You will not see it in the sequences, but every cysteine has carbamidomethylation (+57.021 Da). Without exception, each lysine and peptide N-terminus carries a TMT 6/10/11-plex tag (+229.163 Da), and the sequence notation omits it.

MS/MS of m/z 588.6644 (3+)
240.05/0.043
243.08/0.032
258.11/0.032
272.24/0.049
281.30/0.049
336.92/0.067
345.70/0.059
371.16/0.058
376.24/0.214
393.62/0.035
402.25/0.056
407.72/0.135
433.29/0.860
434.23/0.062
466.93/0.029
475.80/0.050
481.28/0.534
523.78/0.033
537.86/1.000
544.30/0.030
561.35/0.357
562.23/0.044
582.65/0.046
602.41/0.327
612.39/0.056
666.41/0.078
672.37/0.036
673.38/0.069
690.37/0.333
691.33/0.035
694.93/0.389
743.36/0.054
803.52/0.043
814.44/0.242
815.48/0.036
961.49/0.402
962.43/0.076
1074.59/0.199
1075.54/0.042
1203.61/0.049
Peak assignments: 281.30 is y3^2 | 345.70 is y4^2 | 376.24 is y1 | 402.25 is y5^2 | 407.72 is b6^2 | 433.29 is y2 | 434.23 is y2 isotope | 466.93 is y6-H2O^2 | 475.80 is y6^2 | 481.28 is b7^2 | 537.86 is b8^2 | 544.30 is y3-NH3 | 561.35 is y3 | 562.23 is y3 isotope | 602.41 is b9^2 | 612.39 is b4 | 666.41 is b10^2 | 672.37 is y4-H2O | 673.38 is y4-NH3 | 690.37 is y4 | 691.33 is y4 isotope | 694.93 is b11^2 | 743.36 is b5 | 803.52 is y5 | 814.44 is b6 | 815.48 is b6 isotope | 961.49 is b7 | 962.43 is b7 isotope | 1074.59 is b8 | 1075.54 is b8 isotope | 1203.61 is b9
Top candidate: GPEVMAFIEQGK (99%)
Mods: only the fixed ones
Matched intensity: 94%
Backbone bonds with an ion: 8 of 11
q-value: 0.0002

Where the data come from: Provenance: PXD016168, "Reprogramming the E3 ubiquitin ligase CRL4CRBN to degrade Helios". Sample origin: Homo sapiens. Sample conditions: run type: fraction series; strain: Jurkat; material: cells; health: T-cell acute lymphoblastic leukemia cell line; time: 4 hours; tmt channels: vehicle (DMSO) x3, ALV1 1 µM, ALV2 1 µM; fraction: 5. Peptides were generated by digestion with trypsin. Instrument: Orbitrap Fusion Lumos (fragmentation by CID). The fragment scans are low resolution (about ±0.5 m/z).